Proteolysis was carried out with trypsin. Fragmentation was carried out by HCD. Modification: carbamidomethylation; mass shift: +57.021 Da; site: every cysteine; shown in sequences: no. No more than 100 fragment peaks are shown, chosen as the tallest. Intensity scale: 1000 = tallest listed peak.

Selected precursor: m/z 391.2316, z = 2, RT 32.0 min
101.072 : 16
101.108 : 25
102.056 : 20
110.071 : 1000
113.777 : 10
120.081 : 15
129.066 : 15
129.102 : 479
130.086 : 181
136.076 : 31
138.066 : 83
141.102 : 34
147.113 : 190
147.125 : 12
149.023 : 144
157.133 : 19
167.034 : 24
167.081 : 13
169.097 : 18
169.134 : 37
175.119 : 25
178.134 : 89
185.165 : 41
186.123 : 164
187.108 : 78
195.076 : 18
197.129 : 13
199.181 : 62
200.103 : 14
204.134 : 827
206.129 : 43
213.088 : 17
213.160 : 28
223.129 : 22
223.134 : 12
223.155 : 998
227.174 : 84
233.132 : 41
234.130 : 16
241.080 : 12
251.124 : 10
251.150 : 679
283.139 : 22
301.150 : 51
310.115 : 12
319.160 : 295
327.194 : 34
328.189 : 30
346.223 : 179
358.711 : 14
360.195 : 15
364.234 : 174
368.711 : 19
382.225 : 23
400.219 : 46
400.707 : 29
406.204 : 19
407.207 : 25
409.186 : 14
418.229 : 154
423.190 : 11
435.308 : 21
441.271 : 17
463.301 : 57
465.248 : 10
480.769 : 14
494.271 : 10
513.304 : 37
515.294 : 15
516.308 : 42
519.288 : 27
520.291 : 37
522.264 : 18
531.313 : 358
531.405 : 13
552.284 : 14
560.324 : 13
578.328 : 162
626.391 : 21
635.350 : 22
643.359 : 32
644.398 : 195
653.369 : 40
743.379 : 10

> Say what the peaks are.
y_1 147.113
y_2 204.134
y_3 319.160
y_4 418.229
y_5 531.313
y_6 644.398
b_2 251.150
b_3 364.234
b_4 463.301
b_5 578.328
b_6 635.350
y_1-H2O 129.102
y_1-NH3 130.086
y_2-H2O 186.123
y_2-NH3 187.108
y_3-H2O 301.150
y_4-H2O 400.219
y_5-H2O 513.304
y_6-H2O 626.391
b_3-H2O 346.223
b_5-H2O 560.324
a_2 223.155
a_4 435.308
parent-H2O 2+ 382.225
IV-CO internal 185.165
II-CO internal 199.181
IV internal 213.160
II internal 227.174
IVD internal 328.189
IIVD internal 441.271
immonium K 101.108
immonium H 110.071

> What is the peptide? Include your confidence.
HIIVDGK, probability 99%

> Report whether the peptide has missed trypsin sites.
No missed cleavages.